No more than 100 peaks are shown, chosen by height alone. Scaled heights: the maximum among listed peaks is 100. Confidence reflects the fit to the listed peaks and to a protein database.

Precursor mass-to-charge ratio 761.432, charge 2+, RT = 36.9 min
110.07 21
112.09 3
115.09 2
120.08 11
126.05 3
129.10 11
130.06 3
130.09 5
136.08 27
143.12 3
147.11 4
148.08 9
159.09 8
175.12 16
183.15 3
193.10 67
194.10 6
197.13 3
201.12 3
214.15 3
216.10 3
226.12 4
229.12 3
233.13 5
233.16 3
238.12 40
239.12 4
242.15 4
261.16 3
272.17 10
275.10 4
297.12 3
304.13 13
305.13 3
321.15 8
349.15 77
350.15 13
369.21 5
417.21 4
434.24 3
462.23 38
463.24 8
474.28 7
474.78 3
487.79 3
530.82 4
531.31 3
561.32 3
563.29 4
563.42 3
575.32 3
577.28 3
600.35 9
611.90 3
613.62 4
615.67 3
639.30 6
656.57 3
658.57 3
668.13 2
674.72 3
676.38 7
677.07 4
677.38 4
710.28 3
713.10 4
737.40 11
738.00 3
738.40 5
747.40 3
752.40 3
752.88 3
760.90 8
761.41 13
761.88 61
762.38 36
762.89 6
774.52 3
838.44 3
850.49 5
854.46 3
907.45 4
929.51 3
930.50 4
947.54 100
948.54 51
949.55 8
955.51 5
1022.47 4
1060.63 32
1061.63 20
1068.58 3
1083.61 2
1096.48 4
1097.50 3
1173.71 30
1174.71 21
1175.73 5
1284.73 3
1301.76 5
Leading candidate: [Carbamidomethyl]-YQILPLHSQIPR - 0.90
Mods: carbamidomethylation on the N-terminus; Elemental formula: C70H112N20O18; Calculated mass: 1520.8463 Da; Species: Homo sapiens; Observed mass: 1520.849 Da
Assignments: 947.54 [y8] | 349.15 [b2] | 193.10 [a1] | 948.54 [y8 13C] | 462.23 [b3] | 1060.63 [y9] | 1173.71 [y10] | 136.08 [imm(Y)] | 110.07 [imm(H)] | 1174.71 [y10 13C] | 1061.63 [y9 13C] | 175.12 [y1] | 350.15 [b2 13C] | 737.40 [y6] | 272.17 [y2] | 600.35 [y5] | 949.55 [y8 13C2] | 321.15 [a2] | 463.24 [b3 13C] | 474.28 [y8^2] | 676.38 [int. PLHSQI] | 194.10 [a1 13C] | 369.21 [y6^2] | 1301.76 [y11] | 850.49 [y7] | 738.40 [y6 13C] | 677.38 [int. PLHSQI 13C] | 242.15 [int. QI] | 530.82 [y9^2] | 563.29 [int. PLHSQ] | 214.15 [int. QI-CO] | 575.32 [b4] | 531.31 [y9^2 13C] | 474.78 [y8^2 13C] | 112.09 [imm(R-NH3)] | 434.24 [a3] | 216.10 [int. SQ]

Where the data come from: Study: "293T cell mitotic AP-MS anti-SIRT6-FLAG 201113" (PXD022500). Sample source (organism): Homo sapiens. Paclitaxel-arrested 293T cells lysed, anti-FLAG immunoprecipitation, SDS-PAGE, in-gel tryptic digestion; nano-LC C18 120 min gradient, Q Exactive HF-X DDA, ion trap CID MS/MS; Sequest HT/Proteome Discoverer and SAINT scoring. Peptides were generated by digestion with trypsin. Fragmentation | HCD.